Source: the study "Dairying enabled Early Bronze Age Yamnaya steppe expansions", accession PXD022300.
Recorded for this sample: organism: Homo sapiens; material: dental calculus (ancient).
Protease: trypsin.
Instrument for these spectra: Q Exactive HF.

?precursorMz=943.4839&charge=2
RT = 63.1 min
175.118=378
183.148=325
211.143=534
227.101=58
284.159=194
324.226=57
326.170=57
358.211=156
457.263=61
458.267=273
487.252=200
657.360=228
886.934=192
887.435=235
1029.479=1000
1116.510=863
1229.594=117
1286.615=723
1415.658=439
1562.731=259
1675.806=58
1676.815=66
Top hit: IPLFEGLSPEEQEELR
Match probability: 0.99
Elemental formula: C84H132N20O29
Theoretical neutral mass: 1884.9469 Da
Mass error: +3.4 ppm
Bonds covered: 9 of 15
Neutral mass: 1884.953 Da
Marked peaks: 1029.479 y8 | 1116.510 y9 | 1286.615 y11 | 211.143 b2 | 1415.658 y12 | 175.118 y1 | 183.148 a2 | 1562.731 y13 | 887.435 y15^2 isotope | 657.360 b6 | 487.252 internal-PLFE | 886.934 y15^2 | 358.211 internal-PLF | 1229.594 y10 | 1676.815 y14 isotope | 1675.806 y14 | 227.101 internal-PE | 324.226 b3